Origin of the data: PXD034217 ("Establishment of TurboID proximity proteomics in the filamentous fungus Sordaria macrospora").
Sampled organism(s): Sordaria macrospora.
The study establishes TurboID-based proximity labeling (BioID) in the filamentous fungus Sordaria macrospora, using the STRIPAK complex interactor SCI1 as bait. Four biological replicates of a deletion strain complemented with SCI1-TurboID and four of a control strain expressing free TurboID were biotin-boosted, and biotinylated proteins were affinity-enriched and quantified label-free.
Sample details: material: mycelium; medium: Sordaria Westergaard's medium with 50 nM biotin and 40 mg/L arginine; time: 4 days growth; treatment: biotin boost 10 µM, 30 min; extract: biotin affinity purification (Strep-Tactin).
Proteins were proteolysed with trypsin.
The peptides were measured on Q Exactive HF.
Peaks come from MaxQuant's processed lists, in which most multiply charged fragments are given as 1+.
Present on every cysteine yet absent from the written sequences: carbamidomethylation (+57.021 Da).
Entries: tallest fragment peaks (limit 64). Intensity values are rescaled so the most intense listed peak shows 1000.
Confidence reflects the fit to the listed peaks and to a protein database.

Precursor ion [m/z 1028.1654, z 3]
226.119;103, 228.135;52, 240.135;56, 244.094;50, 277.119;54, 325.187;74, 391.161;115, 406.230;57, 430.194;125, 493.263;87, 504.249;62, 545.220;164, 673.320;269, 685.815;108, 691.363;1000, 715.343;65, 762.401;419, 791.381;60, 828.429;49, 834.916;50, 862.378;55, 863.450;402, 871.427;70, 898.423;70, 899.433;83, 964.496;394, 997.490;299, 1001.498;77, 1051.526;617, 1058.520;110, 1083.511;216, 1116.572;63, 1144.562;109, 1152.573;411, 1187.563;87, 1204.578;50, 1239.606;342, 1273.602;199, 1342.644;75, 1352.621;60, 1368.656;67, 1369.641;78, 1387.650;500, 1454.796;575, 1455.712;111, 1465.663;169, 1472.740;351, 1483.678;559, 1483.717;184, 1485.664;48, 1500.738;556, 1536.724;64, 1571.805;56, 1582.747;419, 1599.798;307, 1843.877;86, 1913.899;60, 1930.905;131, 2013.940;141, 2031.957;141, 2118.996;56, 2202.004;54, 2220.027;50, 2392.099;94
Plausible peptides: {"KEGDDKPQVFENIVS[Formyl]ESTSTTAPTSSATK": 0.90}
Explained intensity: 85%
Bonds covered: 20 of 28
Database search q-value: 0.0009
Residues the ladder does not order: K1-D4, P7-Q8, P23-T24, S26-K29
Ion assignments:
406.230 → y4
493.263 → y5
691.363 → y7
762.401 → y8
863.450 → y9
964.496 → y10
1051.526 → y11
1152.573 → y12
1239.606 → y13
1368.656 → y14
1483.678 → y15
1582.747 → y16
430.194 → b4
545.220 → b5
673.320 → b6
898.423 → b8
997.490 → b9
1144.562 → b10
1273.602 → b11
1387.650 → b12
1500.738 → b13
1599.798 → b14
1843.877 → b16
1930.905 → b17
2031.957 → b18
2118.996 → b19
2220.027 → b20
2392.099 → b22
1465.663 → y15-H2O
240.135 → b2-H2O
1369.641 → b12-H2O
685.815 → b12-NH3²⁺
1483.717 → b13-NH3
1913.899 → b17-NH3
2013.940 → b18-H2O
2202.004 → b20-H2O
1187.563 → b22-H2O²⁺
1116.572 → a10
1472.740 → a13
1571.805 → a14
226.119 → PQ internal
228.135 → QV internal
244.094 → EN internal
277.119 → FE internal
325.187 → PQV internal
391.161 → FEN internal
504.249 → QVFE internal
715.343 → PQVFEN internal